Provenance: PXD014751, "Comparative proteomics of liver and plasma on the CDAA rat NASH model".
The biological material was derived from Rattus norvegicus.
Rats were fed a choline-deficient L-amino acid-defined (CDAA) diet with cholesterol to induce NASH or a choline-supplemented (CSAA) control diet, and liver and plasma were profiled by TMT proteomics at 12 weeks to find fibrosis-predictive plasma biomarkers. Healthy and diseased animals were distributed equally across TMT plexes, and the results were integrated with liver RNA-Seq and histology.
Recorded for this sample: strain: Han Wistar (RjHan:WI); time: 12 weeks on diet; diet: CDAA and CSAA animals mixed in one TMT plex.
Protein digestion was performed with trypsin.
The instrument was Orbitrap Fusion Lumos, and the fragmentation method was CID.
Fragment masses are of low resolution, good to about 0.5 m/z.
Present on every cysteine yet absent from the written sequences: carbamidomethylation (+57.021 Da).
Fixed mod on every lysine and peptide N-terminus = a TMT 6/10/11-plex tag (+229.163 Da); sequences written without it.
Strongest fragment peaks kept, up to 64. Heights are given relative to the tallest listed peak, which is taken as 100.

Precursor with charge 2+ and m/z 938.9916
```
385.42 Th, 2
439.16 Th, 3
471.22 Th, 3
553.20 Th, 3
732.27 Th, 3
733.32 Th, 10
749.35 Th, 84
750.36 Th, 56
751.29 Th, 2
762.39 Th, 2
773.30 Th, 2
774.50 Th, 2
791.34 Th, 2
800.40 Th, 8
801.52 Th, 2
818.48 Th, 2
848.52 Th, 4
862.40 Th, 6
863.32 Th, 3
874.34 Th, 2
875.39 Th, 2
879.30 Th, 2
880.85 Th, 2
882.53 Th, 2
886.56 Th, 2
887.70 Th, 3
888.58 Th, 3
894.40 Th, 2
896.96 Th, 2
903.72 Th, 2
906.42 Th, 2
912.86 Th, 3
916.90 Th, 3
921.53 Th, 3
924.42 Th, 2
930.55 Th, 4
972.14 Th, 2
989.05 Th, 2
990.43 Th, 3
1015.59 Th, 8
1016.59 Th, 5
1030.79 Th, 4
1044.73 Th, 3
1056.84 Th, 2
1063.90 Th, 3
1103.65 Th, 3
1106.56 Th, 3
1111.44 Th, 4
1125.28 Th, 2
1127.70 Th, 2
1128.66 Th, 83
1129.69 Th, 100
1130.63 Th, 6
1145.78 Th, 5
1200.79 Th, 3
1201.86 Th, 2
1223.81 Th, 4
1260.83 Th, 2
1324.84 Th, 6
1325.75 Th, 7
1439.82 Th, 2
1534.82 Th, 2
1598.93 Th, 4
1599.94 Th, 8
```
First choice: LGPNYLQIPVNCPY (99%)
Modified residues: only the fixed ones; Formula: C84[13C]4H134N19[15N]O23S; Error: -3.7 ppm; Matched intensity: 41%; Cleavages seen: 8 of 13; Observed mass: 1875.969 Da; Specificity: one end was not made by the enzyme; Residues whose order the peaks leave open: G2-Y5, P9-V10, P13-Y14
Marked peaks: y(3) 439.16 | y(4) 553.20 | y(6)-NH3 732.27 | y(6) 749.35 | y(7) 862.40 | y(7) iso1 863.32 | y(8) 990.43 | b(7) 1015.59 | b(7) iso1 1016.59 | y(9) 1103.65 | b(8) 1128.66 | b(10) 1324.84 | y(13) 1534.82 | b(12) 1598.93